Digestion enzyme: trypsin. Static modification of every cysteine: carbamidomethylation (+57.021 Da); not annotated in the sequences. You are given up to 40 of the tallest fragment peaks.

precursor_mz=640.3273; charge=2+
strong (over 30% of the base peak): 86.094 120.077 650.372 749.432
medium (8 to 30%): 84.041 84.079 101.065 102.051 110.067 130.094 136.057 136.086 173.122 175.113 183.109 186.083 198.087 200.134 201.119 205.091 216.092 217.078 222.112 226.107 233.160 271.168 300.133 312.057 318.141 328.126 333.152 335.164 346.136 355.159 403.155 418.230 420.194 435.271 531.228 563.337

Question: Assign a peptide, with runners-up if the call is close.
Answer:
1) (pyro)-QSFGQVSGAFIR - firm

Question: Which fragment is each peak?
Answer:
84.041	a1
86.094	imm L/I
175.113	y1
271.168	y2-NH3
318.141	a3
328.126	b3-H2O
333.152	int(FGQ)
346.136	b3
403.155	b4
418.230	y3-NH3
420.194	int(SFGQ)
435.271	y3
531.228	b5
563.337	y5
650.372	y6
749.432	y7

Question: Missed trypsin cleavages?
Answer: Zero.

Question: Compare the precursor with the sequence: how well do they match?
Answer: The error is +3.4 ppm relative to the theoretical m/z of 640.3251.

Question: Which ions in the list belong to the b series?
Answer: b3, b4 and b5.

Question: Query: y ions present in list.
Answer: y1, y3, y5, y6 and y7.